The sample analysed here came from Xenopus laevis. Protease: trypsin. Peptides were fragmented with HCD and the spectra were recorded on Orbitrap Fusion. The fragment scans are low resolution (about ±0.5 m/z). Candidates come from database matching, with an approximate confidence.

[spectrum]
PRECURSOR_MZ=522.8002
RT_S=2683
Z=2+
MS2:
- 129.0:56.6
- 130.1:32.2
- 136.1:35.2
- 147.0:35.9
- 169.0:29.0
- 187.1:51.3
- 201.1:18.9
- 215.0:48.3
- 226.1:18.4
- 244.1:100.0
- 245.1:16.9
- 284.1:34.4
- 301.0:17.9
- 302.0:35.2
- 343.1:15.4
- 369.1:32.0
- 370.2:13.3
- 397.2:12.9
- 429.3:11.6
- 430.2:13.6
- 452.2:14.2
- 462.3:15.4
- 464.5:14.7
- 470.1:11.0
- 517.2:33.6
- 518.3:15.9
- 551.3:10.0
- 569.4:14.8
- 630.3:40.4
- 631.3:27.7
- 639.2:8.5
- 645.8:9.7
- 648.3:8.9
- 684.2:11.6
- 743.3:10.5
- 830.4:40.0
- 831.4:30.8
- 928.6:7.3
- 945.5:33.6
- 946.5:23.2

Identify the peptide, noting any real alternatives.
VDSLLSSVPK [very high]

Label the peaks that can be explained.
129.0: y1-H2O+
147.0: y1+
187.1: a2+
215.0: b2+
226.1: y2-H2O+
244.1: y2+
284.1: b3-H2O+
302.0: b3+
343.1: y3+
397.2: b4-H2O+
430.2: y4+
517.2: y5+
630.3: y6+
684.2: b7-H2O+
743.3: y7+
830.4: y8+
928.6: y9-NH3+
945.5: y9+
946.5: y9+ iso1

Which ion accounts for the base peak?
At m/z 244.1 the ion is y2+, which denotes the last 2 residues (PK), charge 1+.

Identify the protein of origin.
UDP-glucose ceramide glucosyltransferase-like 1 (uggt2.L, A0A1L8HH73), residues 923 to 932; the same sequence is also encoded elsewhere (other genes: 1).